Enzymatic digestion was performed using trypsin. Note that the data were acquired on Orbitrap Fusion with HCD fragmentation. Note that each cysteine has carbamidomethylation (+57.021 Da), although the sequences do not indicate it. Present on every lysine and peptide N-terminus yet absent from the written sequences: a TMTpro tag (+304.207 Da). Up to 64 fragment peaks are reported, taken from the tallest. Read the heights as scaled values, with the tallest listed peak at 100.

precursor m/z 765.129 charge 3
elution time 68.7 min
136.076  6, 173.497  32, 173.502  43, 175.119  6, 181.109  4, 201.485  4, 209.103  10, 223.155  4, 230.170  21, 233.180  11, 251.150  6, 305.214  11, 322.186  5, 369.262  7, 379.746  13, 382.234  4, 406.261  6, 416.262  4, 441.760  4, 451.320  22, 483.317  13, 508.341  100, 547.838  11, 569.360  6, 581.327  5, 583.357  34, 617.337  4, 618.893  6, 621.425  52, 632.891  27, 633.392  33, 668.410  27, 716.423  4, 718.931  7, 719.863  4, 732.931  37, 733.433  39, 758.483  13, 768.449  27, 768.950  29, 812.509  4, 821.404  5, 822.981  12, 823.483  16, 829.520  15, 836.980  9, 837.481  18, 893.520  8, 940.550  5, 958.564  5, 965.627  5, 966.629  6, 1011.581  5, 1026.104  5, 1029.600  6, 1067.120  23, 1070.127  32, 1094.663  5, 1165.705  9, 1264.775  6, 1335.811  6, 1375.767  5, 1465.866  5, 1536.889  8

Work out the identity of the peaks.
451.320: y1 +K | 508.341: y2 +G | 621.425: y3 +L | 758.483: y4 +H | 379.746: y4 2+ | 829.520: y5 +A | 958.564: y6 +E | 1029.600: y7 +A | 369.262: b1 2+ +K | 965.627: b3 +LD | 483.317: b3 2+ | 1094.663: b4 +E | 547.838: b4 2+ | 1165.705: b5 +A | 583.357: b5 2+ | 1264.775: b6 +V | 632.891: b6 2+ | 1335.811: b7 +A | 668.410: b7 2+ | 732.931: b8 2+ +E | 768.449: b9 2+ +A | 836.980: b10 2+ +H | 893.520: b11 2+ +L | 940.550: y6-H2O | 1011.581: y7-H2O | 181.109: internal AH-CO | 209.103: internal AH | 223.155: internal HL-CO | 251.150: internal HL | 322.186: internal AHL | 305.214: tag ion | 633.392: b6 2+ isotope | 733.433: b8 2+ isotope | 768.950: b9 2+ isotope | 837.481: b10 2+ isotope | 966.629: b3 isotope

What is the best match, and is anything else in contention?
#1 KLDEAVAEAHLGK - confident, 99%

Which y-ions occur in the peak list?
y1, y2, y3, y4, y5, y6 and y7.

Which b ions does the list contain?
b1, b3, b4, b5, b6, b7, b8, b9, b10 and b11.

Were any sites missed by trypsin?
The sequence shows 1: after K1.

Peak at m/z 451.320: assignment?
What appears at m/z 451.320 is y1, namely the last residue (K), charge 1+.